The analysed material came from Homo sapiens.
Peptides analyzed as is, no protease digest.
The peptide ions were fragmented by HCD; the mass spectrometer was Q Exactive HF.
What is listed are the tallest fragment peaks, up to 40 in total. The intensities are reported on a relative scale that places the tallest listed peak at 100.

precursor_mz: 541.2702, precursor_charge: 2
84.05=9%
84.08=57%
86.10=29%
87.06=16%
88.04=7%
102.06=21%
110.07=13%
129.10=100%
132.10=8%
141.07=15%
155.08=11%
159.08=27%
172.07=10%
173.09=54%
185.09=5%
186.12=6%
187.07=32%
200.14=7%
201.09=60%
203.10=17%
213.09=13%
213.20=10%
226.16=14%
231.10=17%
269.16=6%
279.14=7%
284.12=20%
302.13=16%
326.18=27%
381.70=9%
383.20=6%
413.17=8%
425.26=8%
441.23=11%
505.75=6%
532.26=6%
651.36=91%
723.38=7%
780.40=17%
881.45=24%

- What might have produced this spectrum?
  AETEPERHL (99%)

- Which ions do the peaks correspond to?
  84.05 (imm E-H2O) | 86.10 (imm L/I) | 102.06 (imm E) | 110.07 (imm H) | 132.10 (y1) | 173.09 (a2) | 201.09 (b2) | 203.10 (int ET-CO) | 213.09 (int ET-H2O) | 231.10 (int ET) | 269.16 (y2) | 284.12 (b3-H2O) | 302.13 (b3) | 326.18 (y5(2+)) | 381.70 (y6-H2O(2+)) | 383.20 (int PER) | 413.17 (b4-H2O) | 425.26 (y3) | 441.23 (y7(2+)) | 505.75 (y8(2+)) | 532.26 (parent-H2O(2+)) | 651.36 (y5) | 780.40 (y6) | 881.45 (y7)

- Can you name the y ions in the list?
  y1, y2, y3, y5, y6, y7 and y8.